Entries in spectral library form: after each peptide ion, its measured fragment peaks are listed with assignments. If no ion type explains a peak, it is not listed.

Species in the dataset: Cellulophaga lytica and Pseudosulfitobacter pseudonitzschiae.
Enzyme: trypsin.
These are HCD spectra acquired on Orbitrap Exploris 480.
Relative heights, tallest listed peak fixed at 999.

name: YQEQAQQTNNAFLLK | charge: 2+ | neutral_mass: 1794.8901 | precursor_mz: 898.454
peak,mz,rel. int.,ion
1,292.129,999,b2
2,1247.678,833,y11
3,136.076,803,imm Y
4,920.519,666,y8
5,1176.639,665,y10
6,1048.579,659,y9
7,421.172,494,b3
8,1504.777,471,y13
9,373.281,315,y3
10,260.197,307,y2
11,120.081,306,imm F
12,819.473,293,y7
13,1375.743,289,y12
14,520.349,284,y4
15,1159.613,269,y10-NH3
16,620.268,242,b5
17,258.109,240,int QE
18,147.113,237,y1
19,275.103,234,b2-NH3
20,129.102,215,y1-H2O
21,549.230,201,b4
22,1031.550,200,y9-NH3
23,591.388,193,y5
24,240.098,161,int QE-H2O
25,705.430,153,y6
26,1230.650,152,y11-NH3
27,1358.719,139,y12-NH3
28,130.086,119,y1-NH3
29,748.326,108,b6
Confidence: very strong

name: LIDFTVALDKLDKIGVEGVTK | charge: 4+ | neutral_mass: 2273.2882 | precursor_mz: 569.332
peak,mz,rel. int.,ion
1,199.181,999,a2
2,793.465,805,b14++
3,893.522,617,y17++
4,235.108,509,int DF-CO
5,842.997,459,y16++
6,689.383,362,b6
7,364.150,239,int DFT
8,346.139,231,int DFT-H2O
9,263.103,231,int DF
10,757.946,226,y14++
11,227.176,205,b2
12,120.081,173,imm F
13,596.016,166,y17+++
14,129.102,164,y1-H2O
15,683.382,157,y19+++
16,701.407,157,y13++
17,248.160,151,y2
18,201.123,133,int TV
19,1045.590,133,y10
20,643.885,126,y12++
21,802.465,126,y8
22,404.252,109,y4
23,784.464,105,y8-H2O
24,645.038,98,y18+++
25,147.113,97,y1
26,173.128,97,int TV-CO
27,930.560,96,y9
28,1024.571,87,y19++
29,533.295,85,y5
30,1158.678,79,y11
31,229.119,73,int ID
32,562.327,63,y16+++
33,967.054,61,y18++
34,342.203,60,b3
35,632.360,60,y6
36,272.161,52,int TVA
Confidence: very strong